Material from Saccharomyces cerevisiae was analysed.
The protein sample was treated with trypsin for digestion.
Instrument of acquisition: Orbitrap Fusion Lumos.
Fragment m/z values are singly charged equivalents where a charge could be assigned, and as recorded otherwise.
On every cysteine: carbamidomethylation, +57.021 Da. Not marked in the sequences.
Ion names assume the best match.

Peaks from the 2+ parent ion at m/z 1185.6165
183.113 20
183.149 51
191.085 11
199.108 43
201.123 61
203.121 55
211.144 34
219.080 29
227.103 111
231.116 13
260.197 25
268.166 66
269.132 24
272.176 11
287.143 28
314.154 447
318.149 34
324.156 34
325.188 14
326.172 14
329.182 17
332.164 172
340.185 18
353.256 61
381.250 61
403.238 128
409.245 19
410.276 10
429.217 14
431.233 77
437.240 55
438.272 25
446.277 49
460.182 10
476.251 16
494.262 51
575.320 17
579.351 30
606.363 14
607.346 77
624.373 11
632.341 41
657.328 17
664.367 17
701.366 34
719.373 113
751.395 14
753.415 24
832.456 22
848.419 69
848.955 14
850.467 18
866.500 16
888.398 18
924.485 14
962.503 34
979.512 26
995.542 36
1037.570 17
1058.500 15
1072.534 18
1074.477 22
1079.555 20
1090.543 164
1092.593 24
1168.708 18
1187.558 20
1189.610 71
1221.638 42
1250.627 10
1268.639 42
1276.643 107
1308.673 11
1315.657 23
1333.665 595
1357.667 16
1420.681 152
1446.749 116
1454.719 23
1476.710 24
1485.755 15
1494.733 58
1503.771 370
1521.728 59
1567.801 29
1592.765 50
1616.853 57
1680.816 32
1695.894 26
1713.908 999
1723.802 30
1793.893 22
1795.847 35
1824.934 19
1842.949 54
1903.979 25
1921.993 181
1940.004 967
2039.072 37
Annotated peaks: 260.197 = y2, 446.277 = y3, 575.320 = y4, 632.341 = y5, 719.373 = y6, 848.419 = y7, 1090.543 = y9, 1189.610 = y10, 1276.643 = y11, 1333.665 = y12, 1446.749 = y13, 1503.771 = y14, 1616.853 = y15, 1713.908 = y16, 1842.949 = y17, 1940.004 = y18, 2039.072 = y19, 201.123 = b2, 332.164 = b3, 431.233 = b4, 657.328 = b6, 924.485 = b9, 1037.570 = b10, 701.366 = y6-H2O, 1072.534 = y9-H2O, 1315.657 = y12-H2O, 1485.755 = y14-H2O, 1695.894 = y16-H2O, 1824.934 = y17-H2O, 1921.993 = y18-H2O, 183.113 = b2-H2O, 314.154 = b3-H2O, 403.238 = a4, 183.149 = internal PL-CO, 191.085 = internal SM-CO, 199.108 = internal PE-CO, 203.121 = internal MV-CO, 211.144 = internal PL, 219.080 = internal SM, 227.103 = internal PE, 231.116 = internal MV, 268.166 = internal PLG, 318.149 = internal SMV, 324.156 = internal PEP, 326.172 = internal VPE, 340.185 = internal EPL, 381.250 = internal PLGI, 429.217 = internal EWI, 437.240 = internal PEPL, 438.272 = internal PLGIG, 460.182 = internal SGEW, 494.262 = internal PEPLG, 607.346 = internal PEPLGI
Best match: ISMVPEPLGIGSVELESGEWIK
Posterior probability: 99%
Calculated monoisotopic mass: 2369.2188 Da | Share of listed intensity explained: 82% | Bond coverage: 18 of 21 | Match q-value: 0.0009 | Protein's organism: Saccharomyces cerevisiae | Termini: one end was not made by the enzyme | Order not fixed by the main ion series: I1-S2, E14-L15, I21-K22